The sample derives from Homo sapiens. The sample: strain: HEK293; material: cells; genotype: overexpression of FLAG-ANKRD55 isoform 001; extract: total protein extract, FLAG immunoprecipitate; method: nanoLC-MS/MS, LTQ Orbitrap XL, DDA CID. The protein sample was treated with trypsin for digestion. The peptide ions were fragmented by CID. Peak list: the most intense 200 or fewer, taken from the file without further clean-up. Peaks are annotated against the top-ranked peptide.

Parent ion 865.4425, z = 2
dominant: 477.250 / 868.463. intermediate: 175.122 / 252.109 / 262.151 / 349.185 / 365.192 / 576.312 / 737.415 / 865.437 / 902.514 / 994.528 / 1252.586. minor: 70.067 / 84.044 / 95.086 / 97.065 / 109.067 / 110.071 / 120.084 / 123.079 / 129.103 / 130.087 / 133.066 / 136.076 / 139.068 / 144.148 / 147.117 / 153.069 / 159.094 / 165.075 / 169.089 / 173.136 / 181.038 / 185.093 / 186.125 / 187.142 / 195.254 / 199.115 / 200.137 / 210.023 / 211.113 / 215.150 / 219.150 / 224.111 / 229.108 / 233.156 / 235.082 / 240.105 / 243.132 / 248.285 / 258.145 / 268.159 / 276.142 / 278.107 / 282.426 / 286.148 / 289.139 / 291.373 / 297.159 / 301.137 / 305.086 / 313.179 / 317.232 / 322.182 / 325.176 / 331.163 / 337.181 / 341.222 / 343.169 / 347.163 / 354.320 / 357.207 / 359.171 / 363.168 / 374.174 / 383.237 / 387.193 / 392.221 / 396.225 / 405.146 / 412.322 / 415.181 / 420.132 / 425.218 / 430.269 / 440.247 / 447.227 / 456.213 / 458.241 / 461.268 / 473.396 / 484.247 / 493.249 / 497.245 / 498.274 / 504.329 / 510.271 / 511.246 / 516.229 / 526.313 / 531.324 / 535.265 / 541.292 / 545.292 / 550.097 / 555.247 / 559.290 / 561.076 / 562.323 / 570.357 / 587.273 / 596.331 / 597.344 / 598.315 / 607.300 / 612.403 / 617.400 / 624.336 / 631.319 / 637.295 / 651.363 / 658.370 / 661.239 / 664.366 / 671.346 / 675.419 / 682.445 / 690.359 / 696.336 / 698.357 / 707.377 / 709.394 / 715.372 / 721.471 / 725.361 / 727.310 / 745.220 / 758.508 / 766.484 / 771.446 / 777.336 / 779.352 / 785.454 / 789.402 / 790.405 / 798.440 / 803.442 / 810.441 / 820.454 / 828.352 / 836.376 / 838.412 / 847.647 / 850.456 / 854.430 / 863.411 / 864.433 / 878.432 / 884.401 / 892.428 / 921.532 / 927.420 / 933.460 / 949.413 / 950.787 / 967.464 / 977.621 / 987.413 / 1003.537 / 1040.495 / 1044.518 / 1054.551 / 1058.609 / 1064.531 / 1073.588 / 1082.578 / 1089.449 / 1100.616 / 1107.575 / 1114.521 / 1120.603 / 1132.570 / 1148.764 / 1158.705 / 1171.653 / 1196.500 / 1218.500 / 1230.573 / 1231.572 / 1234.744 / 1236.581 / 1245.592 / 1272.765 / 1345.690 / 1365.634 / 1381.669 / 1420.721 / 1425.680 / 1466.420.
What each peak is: 477.250: y4; 1252.586: y11; 865.437: precursor²⁺; 349.185: y3; 252.109: b2; 365.192: b3; 262.151: y2; 175.122: y1; 902.514: b8; 576.312: y5; 828.352: y7; 803.442: b7; 110.071: H immonium; 727.310: y6; 84.044: Q-NH3 immonium; 927.420: y8; 224.111: a2; 690.359: b6; 235.082: b2-NH3; 70.067: P immonium; 1236.581: b11-NH3; 559.290: y5-NH3; 1381.669: b12; 1040.495: y9
Leading candidate: NHLLPDIVTC(+47.98)VQSSR [0.90]
PTMs: trioxidation on C10; Theoretical neutral mass: 1728.8465 Da; Mass error: +13.8 ppm; Cleavages seen: 12 of 14; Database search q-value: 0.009; Neutral mass: 1728.870 Da